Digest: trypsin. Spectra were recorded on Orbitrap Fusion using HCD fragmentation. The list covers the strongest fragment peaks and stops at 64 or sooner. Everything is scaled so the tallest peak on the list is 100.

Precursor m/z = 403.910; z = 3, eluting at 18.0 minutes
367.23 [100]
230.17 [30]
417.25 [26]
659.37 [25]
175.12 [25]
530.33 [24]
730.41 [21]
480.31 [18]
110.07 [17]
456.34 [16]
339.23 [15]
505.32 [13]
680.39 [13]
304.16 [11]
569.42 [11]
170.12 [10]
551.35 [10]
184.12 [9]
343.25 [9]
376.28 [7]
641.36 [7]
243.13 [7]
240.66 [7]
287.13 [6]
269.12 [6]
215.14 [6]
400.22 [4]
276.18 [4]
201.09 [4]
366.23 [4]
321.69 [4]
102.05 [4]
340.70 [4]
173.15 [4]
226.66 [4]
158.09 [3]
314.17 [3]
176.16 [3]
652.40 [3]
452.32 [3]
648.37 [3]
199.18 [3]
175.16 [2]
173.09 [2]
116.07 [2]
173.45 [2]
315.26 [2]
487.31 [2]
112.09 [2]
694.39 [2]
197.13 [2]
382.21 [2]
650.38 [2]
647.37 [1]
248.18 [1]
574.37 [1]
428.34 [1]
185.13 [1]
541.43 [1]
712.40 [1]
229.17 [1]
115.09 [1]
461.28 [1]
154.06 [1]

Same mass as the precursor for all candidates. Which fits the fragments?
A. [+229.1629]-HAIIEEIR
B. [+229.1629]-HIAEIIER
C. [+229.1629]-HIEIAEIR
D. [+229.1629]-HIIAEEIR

Select B ([+229.1629]-HIAEIIER).

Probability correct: 0.99
Ions assigned:
102.05  immonium E
110.07  immonium H
112.09  immonium R-NH3
158.09  y1-NH3
173.09  AE-CO internal
175.12  y1
184.12  b1++
185.13  IA internal
201.09  AE internal
215.14  EI-CO internal
230.17  tag ion
240.66  b2++
243.13  EI internal
276.18  b3++
287.13  y2-NH3
304.16  y2
314.17  IAE internal
339.23  a1
340.70  b4++
367.23  b1
400.22  y3-NH3
417.25  y3
452.32  a2
480.31  b2
530.33  y4
551.35  b3
641.36  y5-H2O
652.40  a4
659.37  y5
680.39  b4
712.40  y6-H2O
730.41  y6